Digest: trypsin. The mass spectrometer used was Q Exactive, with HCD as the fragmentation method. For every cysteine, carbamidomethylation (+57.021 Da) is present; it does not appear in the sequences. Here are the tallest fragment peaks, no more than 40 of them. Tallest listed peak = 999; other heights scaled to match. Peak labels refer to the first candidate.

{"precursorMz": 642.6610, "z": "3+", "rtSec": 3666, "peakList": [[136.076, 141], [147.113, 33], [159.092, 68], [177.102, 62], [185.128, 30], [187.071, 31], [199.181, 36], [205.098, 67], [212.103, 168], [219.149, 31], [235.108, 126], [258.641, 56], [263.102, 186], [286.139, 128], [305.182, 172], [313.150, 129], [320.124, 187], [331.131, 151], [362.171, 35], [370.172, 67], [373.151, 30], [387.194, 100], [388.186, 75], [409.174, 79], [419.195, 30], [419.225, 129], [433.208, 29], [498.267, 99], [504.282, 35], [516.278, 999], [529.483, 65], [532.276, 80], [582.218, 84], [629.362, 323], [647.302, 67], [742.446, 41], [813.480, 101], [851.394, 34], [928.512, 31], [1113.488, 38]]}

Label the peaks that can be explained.
y1 +K at 147.113 | y3 +TG at 305.182 | y4 +N at 419.225 | y5 +P at 516.278 | y5(2+) at 258.641 | y6 +L at 629.362 | y7 +L at 742.446 | y8 +A at 813.480 | y9 +D at 928.512 | b3 +LGD at 286.139 | b4 +F at 433.208 | b5 +V at 532.276 | b6 +D at 647.302 | b8 +FG at 851.394 | b10 +FD at 1113.488 | y5-18 at 498.267 | a5 at 504.282 | internal FG-28 at 177.102 | internal AL at 185.128 | internal DA at 187.071 | internal FG at 205.098 | internal PN at 212.103 | internal DF-28 at 235.108 | internal DF at 263.102 | internal PNT at 313.150 | internal GDF at 320.124 | internal DFV at 362.171 | internal PNTG at 370.172 | internal GDFV at 419.195

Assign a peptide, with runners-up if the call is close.
LGDFVDFGFDALLPNTGK (99%)

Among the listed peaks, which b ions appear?
b3, b4, b5, b6, b8 and b10.